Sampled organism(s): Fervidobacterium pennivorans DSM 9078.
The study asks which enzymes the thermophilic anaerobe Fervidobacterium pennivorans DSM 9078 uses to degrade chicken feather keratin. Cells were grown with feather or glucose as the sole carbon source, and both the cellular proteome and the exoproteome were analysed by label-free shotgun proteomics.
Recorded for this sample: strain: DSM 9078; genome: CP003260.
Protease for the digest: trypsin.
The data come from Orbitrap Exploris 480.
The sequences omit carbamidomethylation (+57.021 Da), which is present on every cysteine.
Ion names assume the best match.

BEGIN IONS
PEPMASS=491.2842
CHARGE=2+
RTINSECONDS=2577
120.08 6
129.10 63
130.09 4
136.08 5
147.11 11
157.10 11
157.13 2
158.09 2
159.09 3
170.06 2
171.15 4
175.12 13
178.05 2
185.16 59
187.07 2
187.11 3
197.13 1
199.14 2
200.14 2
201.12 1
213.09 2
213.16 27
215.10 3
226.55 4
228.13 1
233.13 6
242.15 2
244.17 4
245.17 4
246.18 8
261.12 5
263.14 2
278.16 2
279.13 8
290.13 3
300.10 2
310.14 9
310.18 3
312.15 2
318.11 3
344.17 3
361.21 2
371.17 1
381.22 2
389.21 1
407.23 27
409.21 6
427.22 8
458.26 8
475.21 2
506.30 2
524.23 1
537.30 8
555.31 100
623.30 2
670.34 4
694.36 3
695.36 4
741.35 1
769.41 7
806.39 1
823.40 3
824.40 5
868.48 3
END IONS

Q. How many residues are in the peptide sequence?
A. The peptide is 9 residues long.

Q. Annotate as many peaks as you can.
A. 555.31: y5, 129.10: y1-18, 185.16: a2, 213.16: b2, 147.11: y1, 310.14: internal-DPP, 246.18: y2, 458.26: y4, 537.30: y5-18, 769.41: y7, 409.21: internal-VDPP, 130.09: y1-17, 171.15: internal-VV-28, 670.34: y6, 187.11: internal-VD-28, 868.48: y8, 215.10: internal-VD, 361.21: y3, 278.16: y5^2, 213.09: internal-DP, 312.15: internal-VDP, 506.30: b5-18, 199.14: internal-VV

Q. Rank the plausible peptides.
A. IVVDPPDVK (0.99)

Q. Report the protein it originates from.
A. ATP-dependent zinc metalloprotease FtsH (ftsH, H9UAJ7), residues 325 to 333.